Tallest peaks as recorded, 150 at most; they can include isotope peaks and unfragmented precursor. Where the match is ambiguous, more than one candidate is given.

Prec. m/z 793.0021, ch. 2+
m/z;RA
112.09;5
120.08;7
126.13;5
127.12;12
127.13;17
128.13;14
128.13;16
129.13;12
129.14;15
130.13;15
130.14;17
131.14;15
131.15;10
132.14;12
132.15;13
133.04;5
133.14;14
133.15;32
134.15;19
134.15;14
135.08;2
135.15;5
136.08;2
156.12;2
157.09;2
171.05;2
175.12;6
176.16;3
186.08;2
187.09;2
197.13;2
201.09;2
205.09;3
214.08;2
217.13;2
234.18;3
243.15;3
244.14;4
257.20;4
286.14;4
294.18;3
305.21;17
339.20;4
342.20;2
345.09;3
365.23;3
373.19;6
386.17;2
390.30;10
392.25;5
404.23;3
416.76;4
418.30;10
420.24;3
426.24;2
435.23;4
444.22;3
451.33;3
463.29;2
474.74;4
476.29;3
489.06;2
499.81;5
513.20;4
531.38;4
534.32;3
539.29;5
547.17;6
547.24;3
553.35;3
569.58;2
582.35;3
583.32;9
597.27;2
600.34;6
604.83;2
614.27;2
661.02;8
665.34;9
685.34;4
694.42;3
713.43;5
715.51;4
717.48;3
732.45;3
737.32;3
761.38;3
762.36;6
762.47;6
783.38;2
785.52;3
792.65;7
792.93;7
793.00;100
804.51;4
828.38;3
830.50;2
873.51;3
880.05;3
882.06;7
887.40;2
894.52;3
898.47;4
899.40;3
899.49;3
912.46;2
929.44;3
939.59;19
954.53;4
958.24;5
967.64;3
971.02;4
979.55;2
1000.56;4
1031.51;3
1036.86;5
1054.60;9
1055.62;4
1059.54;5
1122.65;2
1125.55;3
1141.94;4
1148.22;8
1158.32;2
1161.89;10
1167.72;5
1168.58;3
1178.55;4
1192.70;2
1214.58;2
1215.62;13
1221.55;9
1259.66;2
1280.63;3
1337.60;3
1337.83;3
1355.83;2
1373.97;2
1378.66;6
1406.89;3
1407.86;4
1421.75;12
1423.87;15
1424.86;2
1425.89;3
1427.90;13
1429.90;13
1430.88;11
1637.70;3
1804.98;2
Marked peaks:
imm R-NH3 112.09
tag reporter 126.13
tag reporter 127.12
tag reporter 127.13
tag reporter 128.13
tag reporter 128.13
tag reporter 129.13
tag reporter 129.14
tag reporter 130.13
tag reporter 130.14
tag reporter 131.14
tag reporter 131.15
tag reporter 132.14
tag reporter 132.15
tag reporter 133.14
tag reporter 133.15
tag reporter 134.15
tag reporter 134.15
tag reporter 135.15
y1 175.12
intact tag 305.21
y3-NH3 373.19
a1 390.30
b1 418.30
b2 531.38
y5-H2O 582.35
y5-NH3 583.32
y5 600.34
y6 713.43
parent(2+) 793.00
y8 939.59
b6-H2O 967.64
y10 1167.72
Candidate peptides:
1. [TMTpro]-ILDLLIPLTNR (0.99)
Chemical formula: C67[13C]7H130N16[15N]2O19; Calculated mass: 1583.9935 Da; Share of listed intensity explained: 49%; Backbone bonds with an ion: 6 of 10; Source protein: Ankyrin repeat and SOCS box protein 3 (ASB3, Q9Y575); Organism: Homo sapiens; Order taken from the database: P7-N10

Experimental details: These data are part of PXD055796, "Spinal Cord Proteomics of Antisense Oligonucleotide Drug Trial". Origin (species): Homo sapiens. Sample conditions: run type: fraction series; material: spinal cord tissue; extract: high-pH reversed-phase peptide fraction; fraction: 60. For digestion, trypsin was used. How were the spectra acquired? On Orbitrap Astral, using HCD.